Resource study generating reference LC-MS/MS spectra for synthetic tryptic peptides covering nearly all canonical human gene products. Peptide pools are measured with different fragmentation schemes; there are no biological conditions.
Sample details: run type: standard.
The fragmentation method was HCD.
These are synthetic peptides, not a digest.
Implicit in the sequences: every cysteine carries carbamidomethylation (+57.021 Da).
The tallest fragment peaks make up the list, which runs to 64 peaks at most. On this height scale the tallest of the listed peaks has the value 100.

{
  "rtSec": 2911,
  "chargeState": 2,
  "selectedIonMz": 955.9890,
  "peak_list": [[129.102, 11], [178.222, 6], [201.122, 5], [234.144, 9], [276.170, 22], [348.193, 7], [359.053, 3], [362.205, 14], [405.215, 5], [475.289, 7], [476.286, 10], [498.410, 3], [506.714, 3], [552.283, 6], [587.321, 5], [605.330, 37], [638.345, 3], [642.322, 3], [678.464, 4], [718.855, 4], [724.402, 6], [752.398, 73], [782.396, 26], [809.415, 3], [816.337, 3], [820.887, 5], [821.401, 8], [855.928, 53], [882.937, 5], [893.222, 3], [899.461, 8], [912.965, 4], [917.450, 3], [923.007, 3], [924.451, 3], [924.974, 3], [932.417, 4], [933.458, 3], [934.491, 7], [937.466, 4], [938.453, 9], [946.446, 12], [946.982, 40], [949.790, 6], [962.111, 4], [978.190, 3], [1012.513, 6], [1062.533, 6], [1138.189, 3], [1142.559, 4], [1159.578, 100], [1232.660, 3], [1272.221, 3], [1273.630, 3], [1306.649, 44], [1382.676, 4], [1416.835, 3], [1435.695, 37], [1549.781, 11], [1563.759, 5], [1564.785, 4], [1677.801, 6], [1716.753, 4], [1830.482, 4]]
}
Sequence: SIFKEFPYFNYIQSK (99%)
Molecular formula: C94H131N19O24 | Monoisotopic mass: 1909.9614 Da | Observed mass: 1909.963 Da | Order not shown by the fragments: S1-I2
Peaks accounted for: 1159.58: b9 | 752.40: b6 | 855.93: y13++ | 1306.65: y10 | 946.98: precursor-H2O++ | 1435.70: y11 | 605.33: b5 | 782.40: y12++ | 276.17: int(FK) | 362.21: y3 | 129.10: y1-H2O | 1549.78: b12 | 476.29: b4 | 234.14: y2 | 899.46: y7 | 475.29: y4 | 348.19: b3 | 724.40: a6 | 1062.53: y8 | 552.28: int(FKEF) | 1012.51: b8 | 1677.80: b13 | 1563.76: y12 | 587.32: b5-H2O | 882.94: b14++ | 201.12: b2 | 405.22: int(FKE) | 1142.56: b9-NH3 | 718.86: b11++ | 1273.63: b10 | 638.35: y5